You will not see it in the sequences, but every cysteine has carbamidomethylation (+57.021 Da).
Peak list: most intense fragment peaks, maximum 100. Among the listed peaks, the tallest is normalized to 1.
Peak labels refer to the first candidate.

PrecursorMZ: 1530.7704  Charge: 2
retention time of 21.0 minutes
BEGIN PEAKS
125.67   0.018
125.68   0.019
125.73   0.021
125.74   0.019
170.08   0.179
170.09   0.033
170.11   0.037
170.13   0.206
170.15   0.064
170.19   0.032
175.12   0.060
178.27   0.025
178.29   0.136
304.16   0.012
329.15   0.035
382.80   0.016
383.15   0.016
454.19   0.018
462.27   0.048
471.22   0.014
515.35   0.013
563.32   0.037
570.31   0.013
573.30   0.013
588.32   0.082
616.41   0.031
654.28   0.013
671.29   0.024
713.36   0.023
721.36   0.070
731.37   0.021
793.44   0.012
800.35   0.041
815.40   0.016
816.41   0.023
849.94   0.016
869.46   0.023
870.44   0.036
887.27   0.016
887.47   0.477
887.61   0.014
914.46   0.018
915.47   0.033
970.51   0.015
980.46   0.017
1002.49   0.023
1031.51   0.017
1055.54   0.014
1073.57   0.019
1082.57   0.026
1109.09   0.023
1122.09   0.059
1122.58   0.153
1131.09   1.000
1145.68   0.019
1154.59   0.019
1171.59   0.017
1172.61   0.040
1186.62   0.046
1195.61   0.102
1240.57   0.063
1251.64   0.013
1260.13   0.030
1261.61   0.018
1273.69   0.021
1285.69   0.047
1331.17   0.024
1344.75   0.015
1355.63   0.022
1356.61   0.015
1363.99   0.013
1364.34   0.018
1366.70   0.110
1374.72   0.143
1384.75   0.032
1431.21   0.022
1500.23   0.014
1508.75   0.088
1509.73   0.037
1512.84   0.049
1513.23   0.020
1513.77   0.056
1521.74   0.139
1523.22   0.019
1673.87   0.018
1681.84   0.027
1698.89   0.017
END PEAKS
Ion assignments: 175.12 = y1, 304.16 = y2, 588.32 = y4, 887.47 = y7, 1002.49 = y8, 1186.62 = y10, 1698.89 = y16, 849.94 = y16(2+), 1082.57 = y21(2+), 1131.09 = y22(2+), 1195.61 = y23(2+), 1260.13 = y24(2+), 1331.17 = y26(2+), 1366.70 = y27(2+), 1431.21 = y28(2+), 329.15 = b3, 471.22 = b5, 671.29 = b7, 800.35 = b8, 1261.61 = b13, 570.31 = y4-H2O, 869.46 = y7-H2O, 870.44 = y7-NH3, 1513.77 = y14-NH3, 1681.84 = y16-NH3, 1073.57 = y21-H2O(2+), 1122.09 = y22-H2O(2+), 1122.58 = y22-NH3(2+), 1251.64 = y24-NH3(2+), 383.15 = b4-NH3, 454.19 = b5-NH3, 654.28 = b7-NH3, 1521.74 = precursor-H2O(2+), 462.27 = internal-PPPAV, 563.32 = internal-PPPAVT
Possible peptides:
1. AQEAAAEEPPPAVTPAASVSALDLGEQRER, probability 0.99
Mods: none; Chemical formula: C129H210N38O48; Calculated monoisotopic mass: 3059.5160 Da; Cleavages seen: 16 of 29; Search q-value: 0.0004; Protein match: Centromere protein V (Cenpv, Q9CXS4); Position in protein: 65-94; Taxon: Mus musculus

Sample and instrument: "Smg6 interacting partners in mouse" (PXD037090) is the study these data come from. Source organism: Mus musculus. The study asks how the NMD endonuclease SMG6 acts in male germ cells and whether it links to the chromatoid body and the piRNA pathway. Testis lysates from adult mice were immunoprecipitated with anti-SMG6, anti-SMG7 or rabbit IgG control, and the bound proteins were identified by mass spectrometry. Recorded for this sample: material: chromatoid body from testis; genotype: control (Smg6 floxed, Ngn3-Cre negative); extract: DDX4 immunoprecipitation (chromatoid body isolation). Proteolytic enzyme: trypsin. Spectra were acquired by HCD fragmentation; the instrument was LTQ Orbitrap Elite.